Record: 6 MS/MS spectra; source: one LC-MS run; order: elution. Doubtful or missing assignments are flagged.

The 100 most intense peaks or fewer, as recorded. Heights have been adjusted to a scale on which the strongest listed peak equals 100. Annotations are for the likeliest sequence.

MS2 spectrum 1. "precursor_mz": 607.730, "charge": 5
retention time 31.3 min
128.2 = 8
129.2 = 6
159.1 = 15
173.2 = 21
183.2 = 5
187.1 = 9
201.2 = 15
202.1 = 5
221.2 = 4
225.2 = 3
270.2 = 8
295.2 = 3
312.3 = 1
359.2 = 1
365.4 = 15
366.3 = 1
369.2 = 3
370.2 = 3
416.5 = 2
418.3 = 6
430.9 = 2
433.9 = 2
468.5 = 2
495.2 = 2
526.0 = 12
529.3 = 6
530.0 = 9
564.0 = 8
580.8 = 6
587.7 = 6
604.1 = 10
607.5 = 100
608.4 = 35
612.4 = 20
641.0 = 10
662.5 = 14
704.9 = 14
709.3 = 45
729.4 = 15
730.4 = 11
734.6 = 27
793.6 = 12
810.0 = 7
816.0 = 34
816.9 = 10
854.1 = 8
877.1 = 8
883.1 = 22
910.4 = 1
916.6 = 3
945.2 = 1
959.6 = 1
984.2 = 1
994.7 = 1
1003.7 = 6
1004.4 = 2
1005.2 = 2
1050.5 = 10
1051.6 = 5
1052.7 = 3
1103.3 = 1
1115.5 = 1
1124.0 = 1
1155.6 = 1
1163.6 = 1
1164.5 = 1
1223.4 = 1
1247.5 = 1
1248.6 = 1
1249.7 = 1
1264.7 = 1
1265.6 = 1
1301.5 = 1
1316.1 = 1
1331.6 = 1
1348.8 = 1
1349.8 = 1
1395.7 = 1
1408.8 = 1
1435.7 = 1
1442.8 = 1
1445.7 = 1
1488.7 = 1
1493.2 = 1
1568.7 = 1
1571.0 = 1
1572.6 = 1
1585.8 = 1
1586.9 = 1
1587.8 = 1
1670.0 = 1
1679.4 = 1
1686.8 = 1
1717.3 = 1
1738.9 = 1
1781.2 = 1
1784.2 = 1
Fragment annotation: no ion series assigned
Assignment: unknown
Neutral mass: 3033.614 Da

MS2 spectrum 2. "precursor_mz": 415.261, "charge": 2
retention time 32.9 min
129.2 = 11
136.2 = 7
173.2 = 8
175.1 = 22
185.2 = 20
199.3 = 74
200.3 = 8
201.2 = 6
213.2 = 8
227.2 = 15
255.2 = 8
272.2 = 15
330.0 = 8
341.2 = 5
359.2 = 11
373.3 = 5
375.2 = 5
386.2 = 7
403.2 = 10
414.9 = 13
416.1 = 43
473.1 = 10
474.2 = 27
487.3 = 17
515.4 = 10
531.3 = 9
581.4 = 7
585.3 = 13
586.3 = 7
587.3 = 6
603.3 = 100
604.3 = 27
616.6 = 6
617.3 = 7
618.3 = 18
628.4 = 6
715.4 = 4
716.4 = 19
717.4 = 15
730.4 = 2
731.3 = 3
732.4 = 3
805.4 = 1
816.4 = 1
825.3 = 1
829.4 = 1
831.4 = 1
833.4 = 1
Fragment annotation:
175.1 → y(1)
199.3 → a(2)
227.2 → b(2)
359.2 → y(6)^2
373.3 → y(3)
474.2 → y(4)
585.3 → y(5)-18
603.3 → y(5)
604.3 → y(5) isotope
716.4 → y(6)
Assignment: LIETVVR
Confidence: probable, 85%
Molecular formula: C37H68N10O11
Explained intensity: 50%
Bond coverage: 5 of 6
Neutral mass: 828.507 Da

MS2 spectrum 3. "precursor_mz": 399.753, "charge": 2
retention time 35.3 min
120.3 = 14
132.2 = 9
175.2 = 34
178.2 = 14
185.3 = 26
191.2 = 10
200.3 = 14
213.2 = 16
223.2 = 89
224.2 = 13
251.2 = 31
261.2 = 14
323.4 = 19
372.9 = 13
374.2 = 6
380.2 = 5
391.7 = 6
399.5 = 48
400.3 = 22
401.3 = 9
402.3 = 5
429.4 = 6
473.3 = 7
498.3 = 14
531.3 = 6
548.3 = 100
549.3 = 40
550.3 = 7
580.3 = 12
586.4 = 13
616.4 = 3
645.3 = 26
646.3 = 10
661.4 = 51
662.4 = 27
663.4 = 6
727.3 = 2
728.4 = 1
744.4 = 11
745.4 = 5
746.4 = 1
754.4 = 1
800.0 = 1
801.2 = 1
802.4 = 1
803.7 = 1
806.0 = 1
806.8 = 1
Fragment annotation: no ion series assigned
Assignment: none found
Neutral mass: 797.491 Da

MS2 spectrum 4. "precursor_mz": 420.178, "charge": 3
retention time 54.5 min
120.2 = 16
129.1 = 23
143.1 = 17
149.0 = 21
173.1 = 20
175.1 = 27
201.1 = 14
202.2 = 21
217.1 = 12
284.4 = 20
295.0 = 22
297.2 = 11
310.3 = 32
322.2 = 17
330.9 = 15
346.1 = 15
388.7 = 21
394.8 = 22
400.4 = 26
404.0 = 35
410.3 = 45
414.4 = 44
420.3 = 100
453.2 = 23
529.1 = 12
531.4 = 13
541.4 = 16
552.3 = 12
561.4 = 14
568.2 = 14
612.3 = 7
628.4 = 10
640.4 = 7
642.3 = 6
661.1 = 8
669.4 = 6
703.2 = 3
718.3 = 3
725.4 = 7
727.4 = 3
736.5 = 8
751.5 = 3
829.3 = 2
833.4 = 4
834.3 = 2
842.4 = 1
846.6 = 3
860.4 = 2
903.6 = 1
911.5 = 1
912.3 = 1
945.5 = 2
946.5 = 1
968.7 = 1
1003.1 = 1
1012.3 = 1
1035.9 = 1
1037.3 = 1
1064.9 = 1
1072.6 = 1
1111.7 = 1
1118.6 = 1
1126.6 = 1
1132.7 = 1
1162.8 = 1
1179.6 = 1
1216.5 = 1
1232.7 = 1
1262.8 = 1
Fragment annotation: no ion series assigned
Assignment: no confident match
Neutral mass: 1257.512 Da

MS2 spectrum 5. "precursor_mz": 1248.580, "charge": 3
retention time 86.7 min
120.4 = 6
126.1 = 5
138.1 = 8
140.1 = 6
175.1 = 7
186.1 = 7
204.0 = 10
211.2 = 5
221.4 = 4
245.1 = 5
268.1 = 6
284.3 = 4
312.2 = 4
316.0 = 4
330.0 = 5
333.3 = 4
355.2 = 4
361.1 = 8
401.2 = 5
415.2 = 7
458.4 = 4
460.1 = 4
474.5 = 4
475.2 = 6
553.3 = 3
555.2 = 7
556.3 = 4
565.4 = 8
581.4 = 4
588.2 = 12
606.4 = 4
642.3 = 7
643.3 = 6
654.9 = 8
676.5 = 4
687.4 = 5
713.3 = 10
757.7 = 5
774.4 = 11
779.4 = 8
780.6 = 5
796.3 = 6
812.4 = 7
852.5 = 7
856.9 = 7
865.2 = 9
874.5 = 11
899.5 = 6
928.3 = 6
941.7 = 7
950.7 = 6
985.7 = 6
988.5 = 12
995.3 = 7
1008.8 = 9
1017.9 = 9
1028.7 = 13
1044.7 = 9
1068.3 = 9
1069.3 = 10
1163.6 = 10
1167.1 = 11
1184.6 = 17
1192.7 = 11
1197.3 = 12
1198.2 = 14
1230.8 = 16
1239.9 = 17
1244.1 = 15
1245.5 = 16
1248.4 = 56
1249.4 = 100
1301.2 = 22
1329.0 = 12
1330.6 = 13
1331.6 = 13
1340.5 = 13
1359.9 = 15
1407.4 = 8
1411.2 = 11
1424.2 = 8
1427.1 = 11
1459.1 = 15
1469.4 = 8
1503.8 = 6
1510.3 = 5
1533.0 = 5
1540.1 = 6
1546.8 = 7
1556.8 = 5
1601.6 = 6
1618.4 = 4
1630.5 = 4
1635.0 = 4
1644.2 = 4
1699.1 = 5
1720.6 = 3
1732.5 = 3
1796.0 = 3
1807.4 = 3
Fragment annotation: no ion series assigned
Assignment: unidentified
Neutral mass: 3742.718 Da

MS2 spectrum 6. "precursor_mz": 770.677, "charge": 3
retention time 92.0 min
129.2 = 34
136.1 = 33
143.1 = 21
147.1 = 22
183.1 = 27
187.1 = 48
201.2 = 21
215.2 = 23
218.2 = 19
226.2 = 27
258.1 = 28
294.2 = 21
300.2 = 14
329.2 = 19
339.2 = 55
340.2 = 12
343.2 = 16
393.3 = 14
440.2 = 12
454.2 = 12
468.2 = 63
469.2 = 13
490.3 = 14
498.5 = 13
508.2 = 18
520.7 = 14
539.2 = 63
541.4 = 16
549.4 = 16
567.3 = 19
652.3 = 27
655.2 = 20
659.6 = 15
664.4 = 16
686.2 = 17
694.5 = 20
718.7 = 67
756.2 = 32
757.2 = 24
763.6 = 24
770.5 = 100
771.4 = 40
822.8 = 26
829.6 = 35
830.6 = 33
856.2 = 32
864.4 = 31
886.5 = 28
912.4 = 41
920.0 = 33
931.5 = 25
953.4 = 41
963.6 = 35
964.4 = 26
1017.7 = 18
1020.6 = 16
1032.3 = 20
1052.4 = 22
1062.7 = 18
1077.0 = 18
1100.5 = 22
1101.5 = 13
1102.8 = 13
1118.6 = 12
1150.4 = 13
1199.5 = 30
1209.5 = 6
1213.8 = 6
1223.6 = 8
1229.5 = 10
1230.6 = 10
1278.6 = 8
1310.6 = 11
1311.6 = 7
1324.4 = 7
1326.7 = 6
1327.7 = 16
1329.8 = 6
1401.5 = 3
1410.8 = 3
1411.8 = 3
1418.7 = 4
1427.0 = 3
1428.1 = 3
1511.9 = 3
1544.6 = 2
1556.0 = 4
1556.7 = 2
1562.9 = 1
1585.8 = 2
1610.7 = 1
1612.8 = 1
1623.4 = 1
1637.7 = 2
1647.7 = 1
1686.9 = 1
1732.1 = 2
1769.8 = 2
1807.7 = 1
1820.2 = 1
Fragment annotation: no ion series assigned
Assignment: no peptide assigned
Neutral mass: 2309.009 Da

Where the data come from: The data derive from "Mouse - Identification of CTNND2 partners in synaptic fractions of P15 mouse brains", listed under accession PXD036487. In terms of species, the sample is from Mus musculus. Brain subcellular fractionation gave CHAPS-solubilised synaptic membranes; co-IP used anti-CTNND2 or IgG cross-linked to protein G magnetic beads; on-bead trypsin/LysC digestion; C18 StageTip desalting; LC-MS/MS on an Orbitrap Fusion. Conditions of this sample: strain: Swiss; material: brain synaptic membrane fraction; time: postnatal day 15. Proteolysis: trypsin. Run on Orbitrap Fusion, fragmented with HCD. MS2 resolution: low (0.5 m/z tolerance).